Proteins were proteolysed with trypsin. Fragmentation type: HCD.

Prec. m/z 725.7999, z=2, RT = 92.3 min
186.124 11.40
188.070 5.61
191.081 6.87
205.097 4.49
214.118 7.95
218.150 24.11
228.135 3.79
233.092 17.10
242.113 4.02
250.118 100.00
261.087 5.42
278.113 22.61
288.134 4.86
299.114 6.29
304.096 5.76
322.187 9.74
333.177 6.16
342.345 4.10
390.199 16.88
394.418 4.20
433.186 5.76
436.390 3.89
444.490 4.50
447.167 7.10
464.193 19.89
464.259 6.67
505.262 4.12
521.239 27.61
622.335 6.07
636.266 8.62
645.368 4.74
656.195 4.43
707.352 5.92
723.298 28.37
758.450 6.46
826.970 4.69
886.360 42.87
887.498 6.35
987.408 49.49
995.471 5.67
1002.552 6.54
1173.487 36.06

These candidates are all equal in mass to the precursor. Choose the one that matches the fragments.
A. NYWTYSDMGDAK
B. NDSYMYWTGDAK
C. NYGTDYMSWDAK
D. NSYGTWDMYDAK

A, NYWTYSDMGDAK. Count the b and y ions that match: 11 for A, 3 for B, 4 for C and 2 for D.

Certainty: confident, 99%
Marked peaks:
- y2, 218.150
- a2, 250.118
- b2-NH3, 261.087
- b2, 278.113
- int. WT, 288.134
- int. DMG, 304.096
- y3, 333.177
- y4, 390.199
- b3-NH3, 447.167
- b3, 464.193
- y5, 521.239
- y6, 636.266
- y7, 723.298
- y8, 886.360
- y9, 987.408
- y10, 1173.487